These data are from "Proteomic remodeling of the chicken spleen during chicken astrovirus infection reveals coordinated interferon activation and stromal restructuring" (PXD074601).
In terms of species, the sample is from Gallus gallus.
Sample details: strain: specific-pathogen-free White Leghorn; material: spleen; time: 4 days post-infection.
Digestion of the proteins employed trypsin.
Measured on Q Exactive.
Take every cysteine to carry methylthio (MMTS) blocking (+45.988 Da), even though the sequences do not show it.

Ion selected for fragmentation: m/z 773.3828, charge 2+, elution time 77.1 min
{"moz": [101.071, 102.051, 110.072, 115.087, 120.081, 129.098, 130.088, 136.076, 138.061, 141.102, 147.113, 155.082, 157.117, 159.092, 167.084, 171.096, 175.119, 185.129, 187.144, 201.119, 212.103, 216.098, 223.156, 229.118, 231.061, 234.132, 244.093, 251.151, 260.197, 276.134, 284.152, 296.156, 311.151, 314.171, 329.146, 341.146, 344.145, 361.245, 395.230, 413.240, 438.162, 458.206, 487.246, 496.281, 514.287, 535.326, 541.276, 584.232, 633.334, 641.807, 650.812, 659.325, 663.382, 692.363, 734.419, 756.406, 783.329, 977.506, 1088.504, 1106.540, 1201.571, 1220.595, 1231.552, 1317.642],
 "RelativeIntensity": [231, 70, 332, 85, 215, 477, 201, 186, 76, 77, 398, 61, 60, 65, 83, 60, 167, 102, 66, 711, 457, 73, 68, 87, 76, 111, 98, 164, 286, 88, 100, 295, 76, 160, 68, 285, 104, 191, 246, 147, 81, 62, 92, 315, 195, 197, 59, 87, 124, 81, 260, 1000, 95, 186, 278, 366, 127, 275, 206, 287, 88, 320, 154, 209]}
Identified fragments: 101.071 (Imm-Q), 120.081 (Imm-F), 130.088 (y1-NH3), 147.113 (y1), 229.118 (b2), 260.197 (y2), 329.146 (int(EAQ)), 341.146 (int(PNE)), 535.326 (y4), 584.232 (int(PNENE)), 650.812 (y11-NH3 2+), 659.325 (y11 2+), 663.382 (y5), 734.419 (y6), 977.506 (y8), 1106.540 (y9), 1220.595 (y10), 1317.642 (y11)
Proposed sequence: DIPNENEAQFQIK (0.99)
PTMs: none | Calculated mass: 1544.7471 Da | Mass error: +2.6 ppm | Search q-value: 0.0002 | Protein's organism: Gallus gallus | Stretches of unproven order: D1-I2, N6-E7, F10-Q11